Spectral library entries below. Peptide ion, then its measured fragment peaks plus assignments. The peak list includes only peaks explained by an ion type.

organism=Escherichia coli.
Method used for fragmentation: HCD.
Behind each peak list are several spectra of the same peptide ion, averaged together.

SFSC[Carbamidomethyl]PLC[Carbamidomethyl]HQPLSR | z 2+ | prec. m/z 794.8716
175.119 91 y1+
207.113 49 a2+
235.108 42 b2+
339.203 23 int QPL
472.289 74 y4+
554.291 61 y9++
600.349 24 y5+
677.823 28 y11++
737.407 35 y6+
897.435 36 y7+
1107.574 100 y9+
Certainty: confident, 99%

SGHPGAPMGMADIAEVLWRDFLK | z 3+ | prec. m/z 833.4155
235.121 9 int HP
260.198 10 y2+
264.111 37 b3-H2O+
282.121 100 b3+
407.268 11 y3+
507.234 28 b6+
555.230 15 b12++
603.230 11 int PMGMAD
678.398 11 y5+
792.349 11 b9+
864.478 26 y6+
977.563 31 y7+
996.514 52 y17++
1046.499 9 b20++
1060.546 14 y19++
1076.631 22 y8+
1109.073 88 y20++
1205.674 25 y9+
1276.713 37 y10+
1389.796 14 y11+
1504.824 12 y12+
1575.862 12 y13+
Certainty: confident, 99%

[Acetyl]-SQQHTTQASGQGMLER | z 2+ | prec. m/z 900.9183
175.119 49 y1+
221.103 11 int HT-H2O
239.114 21 int HT
240.098 60 b2-H2O+
257.125 18 int QQ
258.108 13 b2+
304.161 8 y2+
417.245 10 y3+
495.231 23 a4+
523.226 52 b4+
605.307 19 y5+
606.262 9 b5-H2O+
624.274 37 b5+
699.333 23 y13-H2O++
707.310 15 b6-H2O+
708.337 29 y13++
725.322 10 b6+
733.365 16 y6+
763.361 10 y14-H2O++
763.859 11 y14-NH3++
790.389 24 y7+
827.888 8 y15-NH3++
835.369 10 b7-H2O+
877.420 50 y8+
891.914 44 prec-H2O++
892.412 61 prec-NH3++
924.416 13 b8+
948.456 56 y9+
1059.490 11 y10-NH3+
1076.515 38 y10+
1177.563 88 y11+
1260.597 8 y12-H2O+
1261.590 8 y12-NH3+
1278.611 100 y12+
1415.670 38 y13+
Certainty: confident, 99%